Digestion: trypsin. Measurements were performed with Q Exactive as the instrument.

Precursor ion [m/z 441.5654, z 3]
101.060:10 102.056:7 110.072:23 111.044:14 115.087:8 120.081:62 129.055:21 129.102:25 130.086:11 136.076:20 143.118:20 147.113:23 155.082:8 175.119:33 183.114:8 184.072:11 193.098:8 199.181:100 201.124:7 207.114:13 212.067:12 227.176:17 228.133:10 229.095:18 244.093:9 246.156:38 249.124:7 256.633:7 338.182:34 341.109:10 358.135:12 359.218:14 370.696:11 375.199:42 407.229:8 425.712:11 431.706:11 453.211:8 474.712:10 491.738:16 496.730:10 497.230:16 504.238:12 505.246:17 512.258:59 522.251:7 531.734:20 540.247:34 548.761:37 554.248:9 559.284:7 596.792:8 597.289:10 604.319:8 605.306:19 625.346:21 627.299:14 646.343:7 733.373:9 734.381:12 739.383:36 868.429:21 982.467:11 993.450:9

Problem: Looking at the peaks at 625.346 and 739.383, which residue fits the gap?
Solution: They sit 114.037 apart, and that matches asparagine (N) (residue mass 114.043).

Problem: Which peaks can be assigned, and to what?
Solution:
| m/z | ion |
|---|---|
| 175.119 | y1 +R |
| 246.156 | y2 +A |
| 375.199 | y3 +E |
| 512.258 | y4 +H |
| 256.633 | y4++ |
| 625.346 | y5 +L |
| 739.383 | y6 +N |
| 868.429 | y7 +E |
| 982.467 | y8 +N |
| 491.738 | y8++ |
| 548.761 | y9++ +N |
| 605.306 | y10++ +L |
| 227.176 | b2 +LL |
| 425.712 | y7-H2O++ |
| 540.247 | y9-NH3++ |
| 596.792 | y10-NH3++ |
| 199.181 | a2 |
| 228.133 | int(LN) |
| 229.095 | int(NN) |
| 244.093 | int(NE) |
| 358.135 | int(NNE) |
| 102.056 | E immonium |
| 110.072 | H immonium |
| 597.289 | y10-NH3++ iso1 |

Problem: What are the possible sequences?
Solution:
1) LLNNENLHEAR (very strong, 99%)

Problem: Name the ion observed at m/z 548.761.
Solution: The ion at m/z 548.761 is y9++, corresponding to the last 9 residues (NNENLHEAR), charge 2+.

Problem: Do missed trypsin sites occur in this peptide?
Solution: No missed cleavages.

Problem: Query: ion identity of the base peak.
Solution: m/z 199.181 represents a2, namely the first 2 residues (LL), charge 1+, minus CO.